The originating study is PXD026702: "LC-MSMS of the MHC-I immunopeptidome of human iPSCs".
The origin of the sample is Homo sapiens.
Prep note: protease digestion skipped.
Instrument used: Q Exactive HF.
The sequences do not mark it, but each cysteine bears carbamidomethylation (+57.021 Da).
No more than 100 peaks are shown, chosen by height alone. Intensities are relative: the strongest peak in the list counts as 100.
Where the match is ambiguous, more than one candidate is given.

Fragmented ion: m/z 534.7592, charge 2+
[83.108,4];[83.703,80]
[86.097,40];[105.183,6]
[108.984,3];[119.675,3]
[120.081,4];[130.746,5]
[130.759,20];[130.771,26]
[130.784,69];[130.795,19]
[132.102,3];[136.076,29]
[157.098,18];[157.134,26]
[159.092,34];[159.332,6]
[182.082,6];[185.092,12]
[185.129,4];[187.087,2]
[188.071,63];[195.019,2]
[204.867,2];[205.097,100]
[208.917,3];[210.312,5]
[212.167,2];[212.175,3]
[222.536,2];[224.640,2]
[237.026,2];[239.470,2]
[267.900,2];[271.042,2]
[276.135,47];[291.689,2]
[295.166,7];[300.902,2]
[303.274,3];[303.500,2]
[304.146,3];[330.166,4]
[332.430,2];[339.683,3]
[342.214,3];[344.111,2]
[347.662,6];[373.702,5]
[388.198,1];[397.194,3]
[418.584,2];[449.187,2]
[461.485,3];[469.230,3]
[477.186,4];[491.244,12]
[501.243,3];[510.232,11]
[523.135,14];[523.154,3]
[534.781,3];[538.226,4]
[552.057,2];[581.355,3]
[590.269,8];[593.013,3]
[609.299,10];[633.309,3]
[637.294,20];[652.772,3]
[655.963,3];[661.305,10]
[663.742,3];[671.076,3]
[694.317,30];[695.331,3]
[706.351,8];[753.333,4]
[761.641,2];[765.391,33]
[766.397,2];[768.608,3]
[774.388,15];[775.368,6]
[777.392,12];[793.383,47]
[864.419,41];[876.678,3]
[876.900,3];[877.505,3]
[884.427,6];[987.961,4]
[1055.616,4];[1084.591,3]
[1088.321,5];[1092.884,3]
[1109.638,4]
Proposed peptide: SPESHVGVAW
Certainty: 99%
Mods: none | Calculated monoisotopic mass: 1067.5036 Da | Error: +0.2 ppm | Share of listed intensity explained: 41% | Backbone bonds with an ion: 7 of 9 | Protein: Cystathionine beta-synthase (CBS, P35520) | Position in protein: 199-208 | Residues the ladder does not order: E3-H5
Marked peaks: 157.098 a2 | 159.092 Imm-W | 185.092 b2 | 187.087 y1-H2O | 205.097 y1 | 276.135 y2 | 347.662 b7^2 | 397.194 b8^2 | 491.244 y9^2 | 510.232 a5 | 538.226 b5 | 609.299 a6 | 637.294 b6 | 694.317 b7 | 765.391 a8 | 766.397 a8+i | 775.368 b8-H2O | 793.383 b8 | 864.419 b9 | 884.427 y8